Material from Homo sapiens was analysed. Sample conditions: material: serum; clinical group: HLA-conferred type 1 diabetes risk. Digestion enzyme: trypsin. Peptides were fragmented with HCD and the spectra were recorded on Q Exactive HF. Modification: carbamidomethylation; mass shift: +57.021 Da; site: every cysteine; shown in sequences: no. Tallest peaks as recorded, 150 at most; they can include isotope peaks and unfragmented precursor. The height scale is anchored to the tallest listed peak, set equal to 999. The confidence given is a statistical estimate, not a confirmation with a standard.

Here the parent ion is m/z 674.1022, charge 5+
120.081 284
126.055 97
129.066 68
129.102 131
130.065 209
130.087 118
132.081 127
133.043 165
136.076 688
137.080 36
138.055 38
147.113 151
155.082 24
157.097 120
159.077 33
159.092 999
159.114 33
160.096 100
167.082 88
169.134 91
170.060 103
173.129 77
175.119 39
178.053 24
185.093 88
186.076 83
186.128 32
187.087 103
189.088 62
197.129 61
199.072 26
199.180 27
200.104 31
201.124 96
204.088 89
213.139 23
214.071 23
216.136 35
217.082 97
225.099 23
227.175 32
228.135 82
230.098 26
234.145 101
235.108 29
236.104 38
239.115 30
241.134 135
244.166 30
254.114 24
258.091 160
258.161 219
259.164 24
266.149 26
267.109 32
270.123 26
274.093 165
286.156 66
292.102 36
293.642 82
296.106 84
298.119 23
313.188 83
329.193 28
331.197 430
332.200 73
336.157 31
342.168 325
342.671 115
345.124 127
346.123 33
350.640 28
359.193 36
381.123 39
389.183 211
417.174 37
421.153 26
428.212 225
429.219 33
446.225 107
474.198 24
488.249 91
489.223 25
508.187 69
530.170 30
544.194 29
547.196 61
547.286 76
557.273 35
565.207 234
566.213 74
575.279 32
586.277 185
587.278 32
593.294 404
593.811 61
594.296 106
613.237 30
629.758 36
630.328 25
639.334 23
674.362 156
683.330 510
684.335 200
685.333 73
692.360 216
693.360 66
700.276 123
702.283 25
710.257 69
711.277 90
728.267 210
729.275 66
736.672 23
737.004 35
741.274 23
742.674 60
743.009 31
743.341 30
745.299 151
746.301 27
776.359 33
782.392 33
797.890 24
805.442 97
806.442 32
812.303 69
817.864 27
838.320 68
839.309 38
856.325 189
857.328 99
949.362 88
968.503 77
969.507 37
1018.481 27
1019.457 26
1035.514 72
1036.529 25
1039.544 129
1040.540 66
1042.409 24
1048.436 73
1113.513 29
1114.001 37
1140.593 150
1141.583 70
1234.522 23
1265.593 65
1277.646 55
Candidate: SPCYGYQWVSEEHEEAHHTAYLVFS(+27.99)PSK
Match confidence: 90%
Modifications: formylation on S25
Elemental formula: C152H208N38O48S
Theoretical neutral mass: 3365.4724 Da
Precursor error: +0.7 ppm
Explained intensity: 58%
Bonds covered: 19 of 27
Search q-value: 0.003
Neutral mass: 3365.475 Da
Peak assignments:
147.113,y1
234.145,y2
331.197,y3
446.225,y4
593.294,y5
692.360,y6
805.442,y7
968.503,y8
1039.544,y9
1140.593,y10
1277.646,y11
639.334,y11²⁺
1113.513,y19²⁺
742.674,y19³⁺
185.093,b2
345.124,b3
508.187,b4
565.207,b5
728.267,b6
856.325,b7
1042.409,b8
129.102,y1-H2O
130.087,y1-NH3
216.136,y2-H2O
313.188,y3-H2O
428.212,y4-H2O
575.279,y5-H2O
630.328,y11-H2O²⁺
167.082,b2-H2O
547.196,b5-H2O
710.257,b6-H2O
838.320,b7-H2O
839.309,b7-NH3
157.097,a2
700.276,a6
189.088,internal SE-CO
199.072,internal SE-H2O
217.082,internal SE
230.098,internal PC-CO
235.108,internal AY
239.115,internal HT
258.091,internal PC
258.161,internal WV-CO
267.109,internal EH
286.156,internal WV
336.157,internal TAY
346.123,internal SEE
381.123,internal CYG
421.153,internal PCY
120.081,imm F
133.043,imm C(cam)
136.076,imm Y
159.092,imm W
137.080,imm Y+i
160.096,imm W+i
259.164,internal WV-CO+i
332.200,y3+i
429.219,y4-H2O+i
566.213,b5+i
594.296,y5+i
693.360,y6+i
729.275,b6+i
743.009,y19³⁺+i
743.341,y19³⁺+2i
806.442,y7+i
857.328,b7+i
969.507,y8+i
1040.540,y9+i